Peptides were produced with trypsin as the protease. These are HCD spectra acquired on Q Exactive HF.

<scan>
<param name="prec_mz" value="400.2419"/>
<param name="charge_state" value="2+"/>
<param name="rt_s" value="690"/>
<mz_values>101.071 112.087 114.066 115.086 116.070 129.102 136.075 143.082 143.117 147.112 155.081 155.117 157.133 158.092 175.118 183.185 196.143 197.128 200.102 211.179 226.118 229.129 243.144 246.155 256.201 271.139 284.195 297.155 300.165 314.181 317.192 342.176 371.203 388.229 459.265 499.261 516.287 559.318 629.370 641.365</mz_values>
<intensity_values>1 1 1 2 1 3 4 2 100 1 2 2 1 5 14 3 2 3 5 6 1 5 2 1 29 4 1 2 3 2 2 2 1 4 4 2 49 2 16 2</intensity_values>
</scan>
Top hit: [Carbamidomethyl]-LLGAAAAR (fairly confident, 90%)
Modifications: carbamidomethylation on the N-terminus | Chemical formula: C34H62N12O10 | Monoisotopic mass: 798.4712 Da | Precursor mass error: -2.4 ppm | Share of listed intensity explained: 86% | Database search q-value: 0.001
Matched peaks:
m/z 112.087: imm. R-NH3
m/z 115.086: internal AA-CO
m/z 143.082: internal AA
m/z 143.117: a_1
m/z 158.092: y_1-NH3
m/z 175.118: y_1
m/z 200.102: internal GAA
m/z 229.129: y_2-NH3
m/z 246.155: y_2
m/z 256.201: a_2
m/z 271.139: internal GAAA
m/z 284.195: b_2
m/z 300.165: y_3-NH3
m/z 317.192: y_3
m/z 371.203: y_4-NH3
m/z 388.229: y_4
m/z 459.265: y_5
m/z 499.261: y_6-NH3
m/z 516.287: y_6
m/z 629.370: y_7